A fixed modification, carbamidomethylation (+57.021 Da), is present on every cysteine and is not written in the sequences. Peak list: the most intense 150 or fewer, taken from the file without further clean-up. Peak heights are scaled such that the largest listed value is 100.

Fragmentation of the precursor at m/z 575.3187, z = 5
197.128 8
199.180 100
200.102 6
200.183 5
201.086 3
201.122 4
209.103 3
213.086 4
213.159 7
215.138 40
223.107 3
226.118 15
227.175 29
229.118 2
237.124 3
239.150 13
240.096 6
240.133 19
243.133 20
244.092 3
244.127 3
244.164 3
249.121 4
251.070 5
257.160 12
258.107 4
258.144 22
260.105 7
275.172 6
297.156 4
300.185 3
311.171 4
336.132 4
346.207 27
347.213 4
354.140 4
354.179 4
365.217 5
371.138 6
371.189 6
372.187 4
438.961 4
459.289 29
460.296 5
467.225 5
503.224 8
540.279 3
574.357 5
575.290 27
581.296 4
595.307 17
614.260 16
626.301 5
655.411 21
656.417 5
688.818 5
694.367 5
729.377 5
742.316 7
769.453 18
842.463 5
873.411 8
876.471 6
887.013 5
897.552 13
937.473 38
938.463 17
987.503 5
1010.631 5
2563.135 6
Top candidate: LILEQMQKDPQALSEHLKNPVIAQK with an M+1 precursor
ID confidence: low, 60%
Other candidates: LILEQ[+0.9840]MQKDPQALSEHLKNPVIAQK (very low, 25%)
Protein's organism: Homo sapiens
Matched peaks (top candidate): int. PV = 197.128, a2+ = 199.180, int. QA = 200.102, a2+ isotope = 200.183, int. LS = 201.122, int. DP = 213.086, int. VI = 213.159, int. LE-CO = 215.138, int. PQ = 226.118, b2+ = 227.175, int. EQ-H2O = 240.096, int. LE = 243.133, int. KD = 244.127, y2-H2O+ = 257.160, int. EQ = 258.107, y2-NH3+ = 258.144, int. QM = 260.105, y2+ = 275.172, int. PQA = 297.156, int. NPV = 311.171, y3+ = 346.207, y3+ isotope = 347.213, int. SEH = 354.140, int. LEQ = 371.189, int. QKD = 372.187, y4+ = 459.289, y4+ isotope = 460.296, int. LSEH = 467.225, int. MQKD = 503.224, y6+ = 655.411, y6+ isotope = 656.417, y7+ = 769.453, y8+ = 897.552, y9+ = 1010.631

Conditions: The biological material was derived from Homo sapiens. Recorded for this sample: material: colon mucosa biopsy; clinical group: rheumatoid arthritis, gastrointestinal healthy; method: label-free LC-MS/MS, Q Exactive Plus, positive DDA. The proteins were cleaved with trypsin. The experiment used HCD for fragmentation.